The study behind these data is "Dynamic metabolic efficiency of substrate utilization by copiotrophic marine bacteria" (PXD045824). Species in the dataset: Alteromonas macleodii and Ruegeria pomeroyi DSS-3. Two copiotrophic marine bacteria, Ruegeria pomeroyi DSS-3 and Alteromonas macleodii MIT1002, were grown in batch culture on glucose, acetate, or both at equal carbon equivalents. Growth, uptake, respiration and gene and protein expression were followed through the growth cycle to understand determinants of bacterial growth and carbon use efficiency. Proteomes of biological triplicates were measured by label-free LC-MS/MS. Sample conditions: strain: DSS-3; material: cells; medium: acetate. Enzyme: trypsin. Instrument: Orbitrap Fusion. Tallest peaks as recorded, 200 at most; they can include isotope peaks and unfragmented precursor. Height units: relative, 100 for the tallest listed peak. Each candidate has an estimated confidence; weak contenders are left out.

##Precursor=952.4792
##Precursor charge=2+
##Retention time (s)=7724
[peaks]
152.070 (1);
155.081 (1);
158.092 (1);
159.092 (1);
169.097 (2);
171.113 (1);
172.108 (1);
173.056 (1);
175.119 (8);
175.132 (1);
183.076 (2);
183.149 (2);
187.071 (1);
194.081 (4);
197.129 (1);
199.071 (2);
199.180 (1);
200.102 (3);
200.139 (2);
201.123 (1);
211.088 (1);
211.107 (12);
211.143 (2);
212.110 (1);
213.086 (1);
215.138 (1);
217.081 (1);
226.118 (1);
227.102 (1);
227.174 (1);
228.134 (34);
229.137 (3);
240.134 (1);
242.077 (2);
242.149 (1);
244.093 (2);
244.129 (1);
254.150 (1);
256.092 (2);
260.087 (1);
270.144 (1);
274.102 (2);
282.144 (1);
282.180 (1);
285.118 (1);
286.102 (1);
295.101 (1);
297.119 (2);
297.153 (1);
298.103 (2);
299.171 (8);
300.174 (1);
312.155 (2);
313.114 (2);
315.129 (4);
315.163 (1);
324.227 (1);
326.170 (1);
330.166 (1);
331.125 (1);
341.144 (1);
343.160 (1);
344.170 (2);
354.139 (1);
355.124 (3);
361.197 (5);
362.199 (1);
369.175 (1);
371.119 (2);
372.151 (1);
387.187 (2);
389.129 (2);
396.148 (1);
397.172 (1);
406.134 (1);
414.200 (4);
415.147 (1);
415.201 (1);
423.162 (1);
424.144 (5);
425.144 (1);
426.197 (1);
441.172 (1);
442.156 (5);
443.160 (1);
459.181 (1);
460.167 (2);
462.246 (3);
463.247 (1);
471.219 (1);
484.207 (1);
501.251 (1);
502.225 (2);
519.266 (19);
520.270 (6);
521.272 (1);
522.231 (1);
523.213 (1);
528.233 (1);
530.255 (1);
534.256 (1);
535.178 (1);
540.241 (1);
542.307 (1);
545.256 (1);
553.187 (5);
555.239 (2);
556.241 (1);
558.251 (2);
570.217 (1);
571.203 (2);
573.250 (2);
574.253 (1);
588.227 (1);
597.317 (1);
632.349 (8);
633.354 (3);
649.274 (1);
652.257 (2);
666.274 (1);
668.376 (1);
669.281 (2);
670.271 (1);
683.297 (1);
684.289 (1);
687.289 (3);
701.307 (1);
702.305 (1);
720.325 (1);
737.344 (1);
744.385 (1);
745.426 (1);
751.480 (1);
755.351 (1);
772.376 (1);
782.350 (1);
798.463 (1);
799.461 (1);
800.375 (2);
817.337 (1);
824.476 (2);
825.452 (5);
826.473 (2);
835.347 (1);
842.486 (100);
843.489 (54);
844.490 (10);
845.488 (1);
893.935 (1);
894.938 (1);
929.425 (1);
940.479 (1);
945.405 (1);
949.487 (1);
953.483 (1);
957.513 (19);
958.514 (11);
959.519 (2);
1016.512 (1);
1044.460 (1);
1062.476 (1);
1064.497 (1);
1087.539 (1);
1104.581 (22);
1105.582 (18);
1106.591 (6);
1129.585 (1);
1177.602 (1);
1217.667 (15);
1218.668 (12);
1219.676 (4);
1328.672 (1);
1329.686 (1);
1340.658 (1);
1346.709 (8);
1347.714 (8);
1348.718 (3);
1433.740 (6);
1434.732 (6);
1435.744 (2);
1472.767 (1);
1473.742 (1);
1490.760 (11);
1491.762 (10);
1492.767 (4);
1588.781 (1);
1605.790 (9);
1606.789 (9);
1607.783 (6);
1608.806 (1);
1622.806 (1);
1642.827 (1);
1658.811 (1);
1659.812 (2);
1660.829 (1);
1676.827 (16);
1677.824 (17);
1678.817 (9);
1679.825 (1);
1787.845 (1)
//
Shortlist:
1) VQADGSELFDPLLGTWR	high
PTMs: none
Calculated mass: 1902.9476 Da
Precursor error: -2.0 ppm
Matched intensity: 85%
Backbone bonds with an ion: 14 of 16
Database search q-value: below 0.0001
Protein: Serine protease, subtilase family (SPOA0205, Q5LL24)
Location: 633-649
Neutral mass: 1902.944 Da
Assignments: 842.486 [y(7)], 843.489 [y(7) iso1], 228.134 [b(2)], 1104.581 [y(9)], 957.513 [y(8)], 519.266 [y(4)], 1105.582 [y(9) iso1], 1677.824 [y(15) iso1], 1676.827 [y(15)], 1217.667 [y(10)], 211.107 [b(2)-NH3], 1218.668 [y(10) iso1], 1490.760 [y(13)], 958.514 [y(8) iso1], 1491.762 [y(13) iso1], 844.490 [y(7) iso2], 1606.789 [y(14) iso1], 1605.790 [y(14)], 1678.817 [y(15) iso2], 1346.709 [y(11)], 1347.714 [y(11) iso1], 175.119 [y(1)], 632.349 [y(5)], 299.171 [b(3)], 520.270 [y(4) iso1], 1106.591 [y(9) iso2], 1607.783 [y(14) iso2], 1433.740 [y(12)], 1434.732 [y(12) iso1], 361.197 [y(2)], 825.452 [y(7)-NH3], 315.129 [internal-QAD], 1492.767 [y(13) iso2], 1219.676 [y(10) iso2], 414.200 [b(4)], 229.137 [b(2) iso1], 200.102 [internal-QA], 462.246 [y(3)], 687.289 [b(7)], 633.354 [y(5) iso1], 1348.718 [y(11) iso2], 200.139 [a(2)], 199.071 [internal-SE-H2O], 959.519 [y(8) iso2], 824.476 [y(7)-H2O], 1435.744 [y(12) iso2], 344.170 [y(2)-NH3], 1659.812 [y(15)-NH3], 256.092 [internal-GSE-H2O], 389.129 [internal-DGSE], 242.077 [internal-DGS-H2O], 669.281 [b(7)-H2O], 183.149 [internal-PL-CO], 312.155 [internal-SEL-H2O], 211.143 [internal-PL], 800.375 [b(8)], 244.093 [internal-ADG], 274.102 [internal-GSE], 387.187 [internal-GSEL], 558.251 [b(6)], 172.108 [internal-QA-CO], 471.219 [b(5)], 159.092 [imm(W)], 501.251 [y(4)-H2O], 463.247 [y(3) iso1], 540.241 [b(6)-H2O], 1679.825 [y(15) iso3], 331.125 [internal-ADGS], 260.087 [internal-DGS], 372.151 [internal-QADG], 397.172 [b(4)-NH3], 940.479 [y(8)-NH3], 1658.811 [y(15)-H2O], 845.488 [y(7) iso3], 326.170 [internal-DPL], 300.174 [b(3) iso1], 521.272 [y(4) iso2], 893.935 [y(16)-H2O^2], 199.180 [internal-LL-CO], 362.199 [y(2) iso1], 217.081 [internal-SE], 1473.742 [y(13)-NH3], 187.071 [internal-AD], 324.227 [internal-PLL], 330.166 [internal-SEL], 158.092 [y(1)-NH3], 1787.845 [y(16)-NH3], 1062.476 [b(10)], 227.174 [internal-LL], 415.201 [b(4) iso1], 1660.829 [y(15)-NH3 iso1], 670.271 [b(7)-NH3], 213.086 [internal-DP], 282.144 [b(3)-NH3], 530.255 [a(6)], 171.113 [internal-LG], 173.056 [internal-DG], 212.110 [b(2)-NH3 iso1], 668.376 [internal-PLLGTW], 1044.460 [b(10)-H2O]